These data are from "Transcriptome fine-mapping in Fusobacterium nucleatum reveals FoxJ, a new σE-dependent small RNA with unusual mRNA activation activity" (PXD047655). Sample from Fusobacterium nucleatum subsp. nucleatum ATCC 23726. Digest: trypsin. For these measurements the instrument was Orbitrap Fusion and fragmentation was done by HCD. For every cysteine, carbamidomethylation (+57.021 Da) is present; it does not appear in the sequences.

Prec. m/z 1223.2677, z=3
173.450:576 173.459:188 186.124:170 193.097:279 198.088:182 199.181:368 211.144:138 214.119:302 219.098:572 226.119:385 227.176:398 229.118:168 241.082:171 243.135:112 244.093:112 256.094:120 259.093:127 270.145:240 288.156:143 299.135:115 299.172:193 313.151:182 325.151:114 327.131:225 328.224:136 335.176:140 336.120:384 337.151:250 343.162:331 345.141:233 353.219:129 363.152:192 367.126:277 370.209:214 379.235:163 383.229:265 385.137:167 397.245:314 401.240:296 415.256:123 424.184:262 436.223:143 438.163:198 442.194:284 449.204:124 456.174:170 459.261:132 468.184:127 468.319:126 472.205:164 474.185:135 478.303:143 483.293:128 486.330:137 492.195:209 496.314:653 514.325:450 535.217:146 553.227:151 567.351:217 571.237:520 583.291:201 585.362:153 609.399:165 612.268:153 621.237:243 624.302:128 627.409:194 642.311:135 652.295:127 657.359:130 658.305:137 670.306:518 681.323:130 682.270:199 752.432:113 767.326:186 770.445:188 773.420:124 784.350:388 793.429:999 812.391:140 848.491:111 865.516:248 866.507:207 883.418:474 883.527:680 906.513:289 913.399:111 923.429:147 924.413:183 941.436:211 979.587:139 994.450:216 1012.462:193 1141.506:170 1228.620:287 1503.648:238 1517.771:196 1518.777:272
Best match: LITSVIANAIVEGNQGIENVEPQSEEVNVEEGSAE
P(correct): 90%
Also possible: none found
Modified residues: none; Molecular formula: C154H251N41O62; Matched intensity: 40%; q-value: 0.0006; Organism: Fusobacterium nucleatum; Precursor neutral mass: 3666.781 Da
Ion assignments:
219.098 y2
363.152 y4
492.195 y5
621.237 y6
1503.648 y14
227.176 b2
328.224 b3
415.256 b4
514.325 b5
627.409 b6
883.527 b9
345.141 y4-H2O
474.185 y5-H2O
397.245 b4-H2O
496.314 b5-H2O
609.399 b6-H2O
865.516 b9-H2O
866.507 b9-NH3
979.587 b10-NH3
199.181 a2
486.330 a5
270.145 int TSV-H2O
288.156 int TSV
299.172 int IAN
313.151 int PQS
325.151 int ENV-H2O
343.162 int ENV
370.209 int IANA
401.240 int ITSV
442.194 int EPQS
472.205 int ENVE
571.237 int PQSEE
670.306 int PQSEEV